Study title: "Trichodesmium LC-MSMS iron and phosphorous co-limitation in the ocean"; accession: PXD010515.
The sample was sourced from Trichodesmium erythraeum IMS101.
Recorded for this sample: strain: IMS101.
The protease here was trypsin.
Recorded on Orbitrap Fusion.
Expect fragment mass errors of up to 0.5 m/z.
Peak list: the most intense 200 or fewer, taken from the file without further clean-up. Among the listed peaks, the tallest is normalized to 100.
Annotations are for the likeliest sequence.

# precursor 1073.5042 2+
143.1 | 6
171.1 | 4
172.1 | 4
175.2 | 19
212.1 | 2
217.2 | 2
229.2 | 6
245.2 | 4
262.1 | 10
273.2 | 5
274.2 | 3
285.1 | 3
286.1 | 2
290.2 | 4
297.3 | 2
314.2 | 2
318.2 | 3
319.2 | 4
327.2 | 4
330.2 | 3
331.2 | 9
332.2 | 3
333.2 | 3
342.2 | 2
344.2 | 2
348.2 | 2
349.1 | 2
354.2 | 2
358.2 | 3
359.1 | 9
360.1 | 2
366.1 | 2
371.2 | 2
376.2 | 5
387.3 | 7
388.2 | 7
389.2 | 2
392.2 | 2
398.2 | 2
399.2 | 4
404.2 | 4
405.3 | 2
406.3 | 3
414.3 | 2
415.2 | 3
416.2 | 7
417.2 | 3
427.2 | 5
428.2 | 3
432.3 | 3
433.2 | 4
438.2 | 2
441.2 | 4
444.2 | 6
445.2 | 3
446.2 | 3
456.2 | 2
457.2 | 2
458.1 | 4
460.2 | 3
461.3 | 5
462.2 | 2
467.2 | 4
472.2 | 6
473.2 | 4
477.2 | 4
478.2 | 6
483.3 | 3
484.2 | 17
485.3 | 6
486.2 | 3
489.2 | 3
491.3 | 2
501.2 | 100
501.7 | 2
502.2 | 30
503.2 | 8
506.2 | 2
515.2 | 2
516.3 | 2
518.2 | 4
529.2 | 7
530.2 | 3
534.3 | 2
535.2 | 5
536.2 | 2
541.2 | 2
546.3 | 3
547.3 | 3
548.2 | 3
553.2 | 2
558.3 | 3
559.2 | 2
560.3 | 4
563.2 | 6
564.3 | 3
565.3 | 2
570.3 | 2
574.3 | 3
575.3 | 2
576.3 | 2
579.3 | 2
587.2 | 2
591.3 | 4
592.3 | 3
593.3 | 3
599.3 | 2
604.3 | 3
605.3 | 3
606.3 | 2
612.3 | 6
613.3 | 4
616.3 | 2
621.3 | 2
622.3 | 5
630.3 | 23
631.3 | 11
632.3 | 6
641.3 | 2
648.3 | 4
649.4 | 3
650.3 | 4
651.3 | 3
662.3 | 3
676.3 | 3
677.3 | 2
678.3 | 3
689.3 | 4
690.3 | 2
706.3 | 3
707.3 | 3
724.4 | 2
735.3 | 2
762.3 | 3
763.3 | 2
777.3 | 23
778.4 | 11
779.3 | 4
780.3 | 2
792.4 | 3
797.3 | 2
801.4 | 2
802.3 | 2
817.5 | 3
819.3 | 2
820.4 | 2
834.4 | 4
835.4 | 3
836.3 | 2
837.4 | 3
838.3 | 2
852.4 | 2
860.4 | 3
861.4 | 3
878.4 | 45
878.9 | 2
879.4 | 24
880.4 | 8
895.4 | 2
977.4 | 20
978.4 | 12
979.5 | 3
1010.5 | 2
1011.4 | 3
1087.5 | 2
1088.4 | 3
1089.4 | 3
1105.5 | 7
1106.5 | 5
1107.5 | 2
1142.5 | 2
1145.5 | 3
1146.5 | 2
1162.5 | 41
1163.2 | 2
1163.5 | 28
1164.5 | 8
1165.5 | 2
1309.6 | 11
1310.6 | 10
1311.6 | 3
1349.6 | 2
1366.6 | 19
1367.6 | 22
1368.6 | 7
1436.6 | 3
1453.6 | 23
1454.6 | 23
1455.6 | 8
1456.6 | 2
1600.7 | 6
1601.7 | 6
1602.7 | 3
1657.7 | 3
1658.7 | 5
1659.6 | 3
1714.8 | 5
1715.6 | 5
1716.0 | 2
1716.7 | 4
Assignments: 175.2 (y1 +R), 501.2 (y4 +PND), 630.3 (y5 +E), 777.3 (y6 +F), 878.4 (y7 +T), 977.4 (y8 +V), 1105.5 (y9 +Q), 1162.5 (y10 +G), 1309.6 (y11 +F), 1366.6 (y12 +G), 1453.6 (y13 +S), 1600.7 (y14 +F), 171.1 (b2 +GI), 318.2 (b3 +F), 432.3 (b4 +N), 489.2 (b5 +G), 546.3 (b6 +G), 837.4 (b9 +FSG), 484.2 (y4-NH3), 860.4 (y7-H2O), 861.4 (y7-NH3), 1087.5 (y9-H2O), 1088.4 (y9-NH3), 1145.5 (y10-NH3), 1349.6 (y12-NH3), 414.3 (b4-H2O), 415.2 (b4-NH3), 472.2 (b5-NH3), 529.2 (b6-NH3), 676.3 (b7-NH3), 762.3 (b8-H2O), 820.4 (b9-NH3), 143.1 (a2), 461.3 (a5), 518.2 (a6), 485.3 (y4-NH3 iso1), 530.2 (b6-NH3 iso1), 631.3 (y5 iso1), 778.4 (y6 iso1), 978.4 (y8 iso1), 1089.4 (y9-NH3 iso1), 1106.5 (y9 iso1), 1146.5 (y10-NH3 iso1), 1310.6 (y11 iso1), 1454.6 (y13 iso1), 1601.7 (y14 iso1)
Rank 1: GIFNGGFSGFGQVTFEPNDR, probability 0.99
Modified residues: none
Formula: C97H136N26O30
Calculated monoisotopic mass: 2144.9916 Da
Explained intensity: 46%
Cleavages seen: 16 of 19
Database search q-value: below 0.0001
Source protein: Carbohydrate-selective porin OprB (Tery_4465, Q10WC2)
Location: 384-403
Precursor neutral mass: 2144.994 Da
Order not fixed by the main ion series: G1-I2, P17-D19